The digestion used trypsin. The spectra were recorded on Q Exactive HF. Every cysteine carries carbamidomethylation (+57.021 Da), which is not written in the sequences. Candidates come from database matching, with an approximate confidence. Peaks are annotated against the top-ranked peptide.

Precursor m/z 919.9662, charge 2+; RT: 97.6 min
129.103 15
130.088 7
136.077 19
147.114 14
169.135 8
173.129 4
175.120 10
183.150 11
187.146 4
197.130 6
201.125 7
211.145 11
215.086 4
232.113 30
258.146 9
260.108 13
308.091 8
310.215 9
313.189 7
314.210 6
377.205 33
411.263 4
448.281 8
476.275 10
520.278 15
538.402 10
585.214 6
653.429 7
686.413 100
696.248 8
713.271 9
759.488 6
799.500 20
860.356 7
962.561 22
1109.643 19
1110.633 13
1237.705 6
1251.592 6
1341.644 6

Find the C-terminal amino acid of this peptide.
K (lysine).

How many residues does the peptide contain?
Residues: 15.

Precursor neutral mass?
That works out to 1837.918 Da: (m/z − 1.00728) × 2.

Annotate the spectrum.
147.114: y1; 377.205: y3; 476.275: y4; 686.413: y6; 799.500: y7; 962.561: y8; 1109.643: y9; 1237.705: y10; 260.108: b2; 129.103: y1-H2O; 130.088: y1-NH3; 258.146: y2-H2O; 585.214: b5-NH3; 713.271: b6-NH3; 232.113: a2; 173.129: int VT-CO; 183.150: int IP-CO; 201.125: int VT; 211.145: int IP; 310.215: int PLV; 314.210: int LVT; 411.263: int PLVT; 136.077: immonium Y

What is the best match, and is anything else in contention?
CVNNNQFYIPLVTEK
Estimated confidence: secure